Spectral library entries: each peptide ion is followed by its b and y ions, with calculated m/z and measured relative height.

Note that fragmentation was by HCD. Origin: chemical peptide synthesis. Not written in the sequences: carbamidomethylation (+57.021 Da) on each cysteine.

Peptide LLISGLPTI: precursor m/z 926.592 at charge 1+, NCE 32
132.102(1)(y(1)+) 227.175(24)(b(2)+)
233.150(12)(y(2)+) 330.202(99)(y(3)+)
340.259(8)(b(3)+) 427.292(3)(b(4)+)
443.286(7)(y(4)+) 484.313(100)(b(5)+)
500.308(1)(y(5)+) 587.340(2)(y(6)+)
597.397(17)(b(6)+) 694.450(1)(b(7)+)
700.424(1)(y(7)+) 795.497(1)(b(8)+)

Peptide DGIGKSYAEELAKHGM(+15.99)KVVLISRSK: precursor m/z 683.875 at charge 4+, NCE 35
147.113(65)(y(1)+) 173.056(5)(b(2)+)
234.145(5)(y(2)+) 286.140(15)(b(3)+)
352.227(9)(y(6)++) 401.761(6)(y(7)++)
471.256(8)(b(5)+) 477.278(39)(y(4)+)
590.362(68)(y(5)+) 611.305(14)(b(17)+++)
644.328(18)(b(18)+++) 677.351(13)(b(19)+++)
685.900(22)(y(12)++) 703.446(85)(y(6)+)
721.352(11)(b(7)+) 785.466(24)(y(14)++)
792.389(17)(b(8)+) 802.515(100)(y(7)+)
901.583(18)(y(8)+) 1050.474(9)(b(10)+)

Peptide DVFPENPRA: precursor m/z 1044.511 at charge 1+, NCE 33
215.103(8)(b(2)+) 246.156(2)(y(2)+)
343.209(46)(y(3)+) 362.171(11)(b(3)+)
457.252(43)(y(4)+) 459.224(4)(b(4)+)
586.294(3)(y(5)+) 588.266(3)(b(5)+)
683.347(18)(y(6)+) 702.309(4)(b(6)+)
830.416(9)(y(7)+) 929.484(100)(y(8)+)
955.463(9)(b(8)+)

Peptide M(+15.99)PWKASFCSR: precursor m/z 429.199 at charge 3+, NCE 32
175.119(26)(y(1)+) 211.594(5)(y(3)++)
245.095(3)(b(2)+) 262.151(35)(y(2)+)
285.129(6)(y(4)++) 328.645(2)(y(5)++)
422.182(100)(y(3)+) 428.211(21)(y(7)++)
431.175(2)(b(3)+) 521.250(12)(y(8)++)
559.270(1)(b(4)+) 569.250(30)(y(4)+)
569.777(7)(y(9)++) 656.282(34)(y(5)+)
727.319(46)(y(6)+) 855.414(21)(y(7)+)
1041.493(3)(y(8)+)

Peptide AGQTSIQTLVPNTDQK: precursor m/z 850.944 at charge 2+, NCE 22
147.113(2)(y(1)+) 257.124(3)(b(3)+)
275.171(3)(y(2)+) 358.172(5)(b(4)+)
390.198(2)(y(3)+) 445.204(4)(b(5)+)
491.246(2)(y(4)+) 558.288(5)(b(6)+)
605.289(1)(y(5)+) 686.347(6)(b(7)+)
702.342(100)(y(6)+) 787.394(7)(b(8)+)
801.410(25)(y(7)+) 900.479(10)(b(9)+)
914.494(9)(y(8)+) 999.547(27)(b(10)+)
1015.542(12)(y(9)+) 1143.600(14)(y(10)+)
1256.684(6)(y(11)+) 1343.717(5)(y(12)+)
1444.764(1)(y(13)+)

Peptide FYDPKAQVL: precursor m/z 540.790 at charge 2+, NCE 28
132.102(18)(y(1)+) 231.170(15)(y(2)+)
311.139(23)(b(2)+) 425.708(5)(b(7)++)
426.166(22)(b(3)+) 430.266(2)(y(4)+)
475.243(2)(b(8)++) 558.361(7)(y(5)+)
655.414(100)(y(6)+) 722.351(3)(b(6)+)
770.441(54)(y(7)+) 850.409(29)(b(7)+)
933.504(12)(y(8)+) 949.478(13)(b(8)+)